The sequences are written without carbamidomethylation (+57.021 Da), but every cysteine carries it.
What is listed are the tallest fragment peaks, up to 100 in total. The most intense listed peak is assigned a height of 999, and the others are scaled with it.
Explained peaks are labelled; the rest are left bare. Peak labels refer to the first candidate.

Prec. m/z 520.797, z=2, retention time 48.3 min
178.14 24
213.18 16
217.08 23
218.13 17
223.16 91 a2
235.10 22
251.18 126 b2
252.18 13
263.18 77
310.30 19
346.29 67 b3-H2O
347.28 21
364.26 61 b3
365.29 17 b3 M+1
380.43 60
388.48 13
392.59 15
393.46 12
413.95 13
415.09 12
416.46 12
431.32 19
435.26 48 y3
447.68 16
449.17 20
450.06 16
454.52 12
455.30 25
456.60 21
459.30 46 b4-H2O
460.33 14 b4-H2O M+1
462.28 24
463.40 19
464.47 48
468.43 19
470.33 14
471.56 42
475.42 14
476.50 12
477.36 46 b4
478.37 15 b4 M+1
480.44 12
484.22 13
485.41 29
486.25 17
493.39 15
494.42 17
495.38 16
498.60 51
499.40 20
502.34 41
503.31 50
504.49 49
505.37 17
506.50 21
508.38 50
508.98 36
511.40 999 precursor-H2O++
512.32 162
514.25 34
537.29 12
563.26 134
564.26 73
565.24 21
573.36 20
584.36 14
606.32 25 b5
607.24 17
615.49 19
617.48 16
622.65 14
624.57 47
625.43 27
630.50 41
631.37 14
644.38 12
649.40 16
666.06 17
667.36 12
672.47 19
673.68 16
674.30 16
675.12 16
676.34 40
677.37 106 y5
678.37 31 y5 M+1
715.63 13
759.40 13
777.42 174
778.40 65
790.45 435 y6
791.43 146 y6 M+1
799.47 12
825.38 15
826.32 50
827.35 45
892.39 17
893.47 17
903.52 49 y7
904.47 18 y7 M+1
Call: HIIIEPYR
P(correct): 0.99
Lower-ranked matches: none found
Mods: none
Chemical formula: C49H77N13O12
Theoretical neutral mass: 1039.5815 Da
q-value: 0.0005
Species: Magallana gigas
Measured neutral mass: 1039.579 Da
Order taken from the database: P6-R8

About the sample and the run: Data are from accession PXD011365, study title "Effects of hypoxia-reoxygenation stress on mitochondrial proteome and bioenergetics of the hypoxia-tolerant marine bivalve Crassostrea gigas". Organism of origin: Magallana gigas. Conditions of this sample: material: gill mitochondria; extract: phosphoprotein-enriched mitochondrial proteins. Enzyme used for proteolysis: trypsin. Frag. method: CID. Fragments were measured at unit resolution, so match them within 0.5 m/z.